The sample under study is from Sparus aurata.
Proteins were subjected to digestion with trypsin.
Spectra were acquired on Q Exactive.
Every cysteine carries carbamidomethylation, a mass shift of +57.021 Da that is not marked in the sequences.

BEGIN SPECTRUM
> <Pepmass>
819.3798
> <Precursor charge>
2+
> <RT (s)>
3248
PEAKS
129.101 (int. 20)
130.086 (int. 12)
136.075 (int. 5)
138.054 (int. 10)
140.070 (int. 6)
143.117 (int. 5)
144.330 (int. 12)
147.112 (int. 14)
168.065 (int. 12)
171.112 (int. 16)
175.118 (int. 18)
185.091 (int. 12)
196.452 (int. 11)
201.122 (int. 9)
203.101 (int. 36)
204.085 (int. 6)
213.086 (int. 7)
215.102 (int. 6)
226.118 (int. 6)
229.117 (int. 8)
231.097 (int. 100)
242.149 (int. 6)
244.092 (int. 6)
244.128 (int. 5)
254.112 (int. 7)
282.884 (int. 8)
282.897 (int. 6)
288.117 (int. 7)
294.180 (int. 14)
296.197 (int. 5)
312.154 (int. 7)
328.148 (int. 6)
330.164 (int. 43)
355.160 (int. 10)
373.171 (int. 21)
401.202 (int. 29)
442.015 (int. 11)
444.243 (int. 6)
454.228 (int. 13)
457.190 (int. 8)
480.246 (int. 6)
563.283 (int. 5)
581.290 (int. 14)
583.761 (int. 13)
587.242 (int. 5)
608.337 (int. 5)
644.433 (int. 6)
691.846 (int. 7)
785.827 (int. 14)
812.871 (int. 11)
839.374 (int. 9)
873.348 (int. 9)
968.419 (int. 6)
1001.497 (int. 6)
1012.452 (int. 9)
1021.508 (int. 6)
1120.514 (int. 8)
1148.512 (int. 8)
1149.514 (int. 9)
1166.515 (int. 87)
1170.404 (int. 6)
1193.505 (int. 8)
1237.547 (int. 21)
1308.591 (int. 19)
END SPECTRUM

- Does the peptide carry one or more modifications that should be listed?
  No, nothing to report.

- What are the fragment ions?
  147.112 (y_1 +K), 294.180 (y_2 +F), 480.246 (y_4 +GE), 581.290 (y_5 +T), 839.374 (y_7 +EE), 968.419 (y_8 +E), 1166.515 (y_10 +PT), 583.761 (y_10(2+)), 1237.547 (y_11 +A), 1308.591 (y_12 +A), 231.097 (b_2 +TE), 330.164 (b_3 +V), 401.202 (b_4 +A), 129.101 (y_1-18), 130.086 (y_1-17), 563.283 (y_5-18), 1148.512 (y_10-18), 213.086 (b_2-18), 312.154 (b_3-18), 454.228 (b_5-18), 203.101 (a_2), 143.117 (int(VA-28)), 171.112 (int(VA)), 201.122 (int(EV-28)), 229.117 (int(EV)), 242.149 (int(VAA)), 288.117 (int(ETG)), 328.148 (int(PTE)), 457.190 (int(PTEE)), 1149.514 (y_10-18 M+1)

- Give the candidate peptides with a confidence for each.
  TEVAAPTEEETGEFK
Match confidence: 99%

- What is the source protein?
  Molecule interacting with CasL protein 1 (MICAL1, A0A671UJ42), residues 852 to 866.

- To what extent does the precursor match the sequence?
  Compared with the calculated m/z (819.3807), the error amounts to -1.1 ppm.

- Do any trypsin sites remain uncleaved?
  Missed sites: 0.